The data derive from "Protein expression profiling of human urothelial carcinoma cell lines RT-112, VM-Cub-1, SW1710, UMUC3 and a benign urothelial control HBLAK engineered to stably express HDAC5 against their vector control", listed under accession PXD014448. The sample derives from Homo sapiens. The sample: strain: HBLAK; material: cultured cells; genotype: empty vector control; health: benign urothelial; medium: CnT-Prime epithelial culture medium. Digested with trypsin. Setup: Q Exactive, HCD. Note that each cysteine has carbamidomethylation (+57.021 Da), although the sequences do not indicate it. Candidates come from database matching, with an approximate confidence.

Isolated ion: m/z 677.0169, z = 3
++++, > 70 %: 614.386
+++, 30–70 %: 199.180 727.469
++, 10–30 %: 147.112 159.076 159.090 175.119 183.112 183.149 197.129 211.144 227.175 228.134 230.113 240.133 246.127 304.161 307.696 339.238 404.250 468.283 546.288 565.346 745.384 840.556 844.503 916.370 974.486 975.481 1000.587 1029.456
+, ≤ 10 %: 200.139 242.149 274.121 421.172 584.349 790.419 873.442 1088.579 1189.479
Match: AVGINKNDYLQYLDM(ox)KK (confidence 90%)
Formula: C90H145N23O28S | Error: -3.0 ppm | Share of listed intensity explained: 10% | Cleavages seen: 4 of 16 | Protein: Little elongation complex subunit 2 (ICE2, Q659A1) | Position in protein: 124-140 | Species: Homo sapiens | Order not shown by the fragments: A1-G3, I4-Y9, Q11-K16
Peak labels:
y1	147.112
b3	228.134
b9	975.481
b10	1088.579
b6-H2O	565.346
a3	200.139